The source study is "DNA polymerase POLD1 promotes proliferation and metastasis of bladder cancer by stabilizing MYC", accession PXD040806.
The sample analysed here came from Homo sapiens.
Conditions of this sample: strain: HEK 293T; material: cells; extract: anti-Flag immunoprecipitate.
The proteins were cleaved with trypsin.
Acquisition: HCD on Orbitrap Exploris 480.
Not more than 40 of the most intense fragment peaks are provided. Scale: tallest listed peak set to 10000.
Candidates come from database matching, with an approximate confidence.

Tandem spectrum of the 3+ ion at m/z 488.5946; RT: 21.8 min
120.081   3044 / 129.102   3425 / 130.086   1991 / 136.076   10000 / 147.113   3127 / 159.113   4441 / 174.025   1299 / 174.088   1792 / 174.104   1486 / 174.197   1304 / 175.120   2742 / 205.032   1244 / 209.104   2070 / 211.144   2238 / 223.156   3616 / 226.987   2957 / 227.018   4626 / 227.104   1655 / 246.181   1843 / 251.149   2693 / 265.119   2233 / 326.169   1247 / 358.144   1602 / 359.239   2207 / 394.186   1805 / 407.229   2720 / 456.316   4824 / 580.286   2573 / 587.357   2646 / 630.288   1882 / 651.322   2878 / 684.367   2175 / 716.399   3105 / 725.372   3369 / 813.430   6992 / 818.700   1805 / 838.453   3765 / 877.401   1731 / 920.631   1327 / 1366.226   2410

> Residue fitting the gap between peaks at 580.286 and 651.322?
Taking the difference yields 71.036, in agreement with alanine (A), residue mass 71.037.

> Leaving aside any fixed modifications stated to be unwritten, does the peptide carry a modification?
No, there is none to report.

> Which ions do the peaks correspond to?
{"y1-18": 129.102, "y1-17": 130.086, "y1": 147.113, "a2": 159.113, "y2": 246.181, "b7^2": 326.169, "internal PEM": 358.144, "y7^2": 407.229, "y4": 456.316, "b6": 580.286, "y5": 587.357, "b7": 651.322, "y6": 716.399, "b9": 877.401}

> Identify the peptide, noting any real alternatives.
SVAHGQAPEMPLVK
Confidence: 99%
Other possibilities: n/a

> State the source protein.
Lysine-rich nucleolar protein 1 (KNOP1, Q1ED39), residues 52 to 65.

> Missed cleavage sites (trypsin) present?
None were missed.